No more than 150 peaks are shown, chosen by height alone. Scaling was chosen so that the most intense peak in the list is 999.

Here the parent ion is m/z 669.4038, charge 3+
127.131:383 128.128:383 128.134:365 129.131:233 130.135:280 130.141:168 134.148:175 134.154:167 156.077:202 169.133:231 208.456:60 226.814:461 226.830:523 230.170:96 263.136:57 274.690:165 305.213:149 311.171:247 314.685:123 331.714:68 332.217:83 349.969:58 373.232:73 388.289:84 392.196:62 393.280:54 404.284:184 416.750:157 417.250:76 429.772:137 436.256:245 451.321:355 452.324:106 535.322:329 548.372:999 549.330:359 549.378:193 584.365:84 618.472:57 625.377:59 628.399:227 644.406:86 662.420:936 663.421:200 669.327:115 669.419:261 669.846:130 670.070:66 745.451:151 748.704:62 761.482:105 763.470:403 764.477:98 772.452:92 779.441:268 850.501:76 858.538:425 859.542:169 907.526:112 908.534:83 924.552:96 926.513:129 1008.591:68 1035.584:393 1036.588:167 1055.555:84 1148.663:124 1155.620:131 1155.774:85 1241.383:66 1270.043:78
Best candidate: (+304.21)-MIITSGQIPVNPK(+304.21) [almost certain]
Mods: a TMTpro tag on the N-terminus and a TMTpro tag on K13
Molecular formula: C78[13C]14H158N18[15N]4O24S
Monoisotopic mass: 2005.1891 Da
Precursor mass error: +0.2 ppm
Share of listed intensity explained: 63%
Backbone bonds with an ion: 12 of 12
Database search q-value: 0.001
Stretches of unproven order: none
Annotated peaks: 548.372: y2+, 662.420: b3+, 858.538: y5+, 763.470: b4+, 1035.584: b7+, 127.131: reporter, 128.128: reporter, 128.134: reporter, 549.330: b2+, 451.321: y1+, 130.135: reporter, 311.171: int PVN, 436.256: b1+, 129.131: reporter, 663.421: b3+ iso1, 549.378: y2+ iso1, 134.148: reporter, 859.542: y5+ iso1, 130.141: reporter, 1036.588: b7+ iso1, 134.154: reporter, 274.690: y2++, 745.451: b4-H2O+, 305.213: intact tag, 429.772: y5++, 1148.663: b8+, 907.526: b6+, 452.324: y1+ iso1, 761.482: y4+, 764.477: b4+ iso1, 644.406: b3-H2O+, 908.534: b6+ iso1, 850.501: b5+, 331.714: y3++

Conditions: Proteins were proteolysed with trypsin. The instrument used was Orbitrap Fusion Lumos.